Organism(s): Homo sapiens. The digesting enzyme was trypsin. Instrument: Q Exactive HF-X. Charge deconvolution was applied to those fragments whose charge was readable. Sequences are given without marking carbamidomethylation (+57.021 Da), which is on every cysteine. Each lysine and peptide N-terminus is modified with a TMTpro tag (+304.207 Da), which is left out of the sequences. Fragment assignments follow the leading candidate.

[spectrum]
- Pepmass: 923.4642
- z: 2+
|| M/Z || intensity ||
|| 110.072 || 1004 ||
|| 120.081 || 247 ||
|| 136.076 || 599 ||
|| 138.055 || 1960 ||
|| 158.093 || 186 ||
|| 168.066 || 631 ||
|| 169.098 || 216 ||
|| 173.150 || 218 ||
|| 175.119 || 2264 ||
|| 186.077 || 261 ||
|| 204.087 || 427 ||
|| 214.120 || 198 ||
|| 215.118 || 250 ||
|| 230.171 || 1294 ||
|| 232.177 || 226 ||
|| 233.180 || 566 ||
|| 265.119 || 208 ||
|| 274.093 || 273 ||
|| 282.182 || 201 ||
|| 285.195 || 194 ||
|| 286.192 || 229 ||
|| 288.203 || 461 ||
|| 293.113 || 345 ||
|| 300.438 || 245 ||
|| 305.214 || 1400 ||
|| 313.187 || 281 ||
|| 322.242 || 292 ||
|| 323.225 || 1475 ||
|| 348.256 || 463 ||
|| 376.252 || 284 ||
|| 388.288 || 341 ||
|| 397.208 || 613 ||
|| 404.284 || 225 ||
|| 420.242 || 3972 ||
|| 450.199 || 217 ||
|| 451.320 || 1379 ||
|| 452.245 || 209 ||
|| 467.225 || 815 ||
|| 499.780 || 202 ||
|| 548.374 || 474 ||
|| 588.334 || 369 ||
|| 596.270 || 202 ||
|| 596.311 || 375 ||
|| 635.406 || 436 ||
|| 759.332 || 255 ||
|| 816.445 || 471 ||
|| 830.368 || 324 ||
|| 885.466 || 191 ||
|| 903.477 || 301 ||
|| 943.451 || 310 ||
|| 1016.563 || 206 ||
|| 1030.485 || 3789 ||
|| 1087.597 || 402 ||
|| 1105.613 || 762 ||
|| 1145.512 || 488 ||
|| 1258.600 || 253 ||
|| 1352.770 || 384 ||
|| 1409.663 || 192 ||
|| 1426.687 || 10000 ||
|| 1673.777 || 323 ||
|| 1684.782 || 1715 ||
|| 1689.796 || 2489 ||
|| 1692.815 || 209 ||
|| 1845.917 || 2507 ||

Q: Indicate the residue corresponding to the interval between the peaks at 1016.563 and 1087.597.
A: A gap of 71.034 fits alanine (A), residue mass 71.037.

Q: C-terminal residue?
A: R = arginine.

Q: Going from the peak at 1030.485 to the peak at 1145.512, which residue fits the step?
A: A residue mass of 115.027, that of aspartate (D), matches the observed gap of 115.027.

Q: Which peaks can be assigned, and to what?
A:
| m/z | ion |
|---|---|
| 1426.69 | y12 |
| 420.24 | b1 |
| 1030.49 | y8 |
| 1845.92 | p |
| 175.12 | y1 |
| 305.21 | tag ion |
| 467.23 | y3 |
| 397.21 | internal PALD |
| 136.08 | immonium Y |
| 1145.51 | y9 |
| 816.45 | b5 |
| 1087.60 | b8 |
| 588.33 | b3 |
| 293.11 | internal YE |
| 830.37 | y6 |
| 943.45 | y7 |
| 903.48 | b6 |
| 759.33 | y5 |
| 1258.60 | y10 |
| 450.20 | y3-NH3 |
| 169.10 | internal PA |
| 265.12 | internal YE-CO |
| 1016.56 | b7 |
| 596.27 | y4 |
| 282.18 | internal PAL |
| 1409.66 | y12-NH3 |
| 885.47 | b6-H2O |
| 158.09 | y1-NH3 |

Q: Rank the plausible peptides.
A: DPALDSLAYEYER (prob. 0.99)

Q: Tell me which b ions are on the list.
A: b1, b3, b5, b6, b7 and b8.

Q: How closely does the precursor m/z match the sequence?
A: The calculated m/z is 923.4631, so the error is +1.2 ppm.

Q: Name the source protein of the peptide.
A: Tumor necrosis factor receptor type 1-associated DEATH domain protein (TRADD, Q15628), residues 246 to 258.